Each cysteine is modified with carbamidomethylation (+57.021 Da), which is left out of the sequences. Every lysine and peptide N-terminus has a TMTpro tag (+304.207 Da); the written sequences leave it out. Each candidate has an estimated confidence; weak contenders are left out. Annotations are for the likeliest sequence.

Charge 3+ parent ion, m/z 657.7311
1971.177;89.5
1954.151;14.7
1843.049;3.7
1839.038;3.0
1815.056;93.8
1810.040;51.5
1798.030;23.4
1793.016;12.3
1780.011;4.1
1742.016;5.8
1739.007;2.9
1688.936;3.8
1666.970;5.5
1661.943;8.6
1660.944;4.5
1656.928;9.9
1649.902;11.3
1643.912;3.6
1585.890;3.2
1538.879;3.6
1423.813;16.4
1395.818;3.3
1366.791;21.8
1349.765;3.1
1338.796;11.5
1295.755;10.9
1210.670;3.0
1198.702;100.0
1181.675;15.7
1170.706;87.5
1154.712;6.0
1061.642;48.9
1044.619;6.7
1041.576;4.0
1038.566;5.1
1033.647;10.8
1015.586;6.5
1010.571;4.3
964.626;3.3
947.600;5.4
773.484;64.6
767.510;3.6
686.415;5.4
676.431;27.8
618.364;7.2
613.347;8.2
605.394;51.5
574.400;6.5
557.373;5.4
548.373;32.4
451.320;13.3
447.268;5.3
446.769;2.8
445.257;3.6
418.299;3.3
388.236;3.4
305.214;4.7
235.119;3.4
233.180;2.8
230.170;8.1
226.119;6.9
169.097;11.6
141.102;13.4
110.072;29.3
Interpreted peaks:
y1	451.320
y2	548.373
y3	605.394
y4	676.431
y5	773.484
b1	418.299
b2	574.400
b5	947.600
b6	1061.642
b7	1198.702
b8	1295.755
b9	1366.791
b10	1423.813
b2-NH3	557.373
b4-NH3	767.510
b6-NH3	1044.619
b7-NH3	1181.675
b9-NH3	1349.765
a6	1033.647
a7	1170.706
a9	1338.796
a10	1395.818
prec	1971.177
int. PA-CO	141.102
int. PA	169.097
int. PAG	226.119
int. HP	235.119
immonium H	110.072
tag ion	305.214
Call: LRPLYNHPAGPK
Match probability: 99%
Mods: only the fixed ones
Chemical formula: C79[13C]14H149N21[15N]4O21
Precursor mass error: +0.2 ppm
Backbone bonds with an ion: 9 of 11
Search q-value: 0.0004
Organism: Python bivittatus

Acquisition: This sample is of Python bivittatus origin. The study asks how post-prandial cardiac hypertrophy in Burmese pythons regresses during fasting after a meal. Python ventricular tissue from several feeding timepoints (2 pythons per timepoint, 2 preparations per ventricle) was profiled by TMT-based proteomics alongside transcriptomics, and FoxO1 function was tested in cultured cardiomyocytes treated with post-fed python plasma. Sample details: material: heart ventricle tissue; mixed: pooled feeding timepoints (TMT multiplex). The enzyme used for digestion was trypsin. Analysis was carried out on Q Exactive HF-X. Peaks come from MaxQuant's processed lists, in which most multiply charged fragments are given as 1+.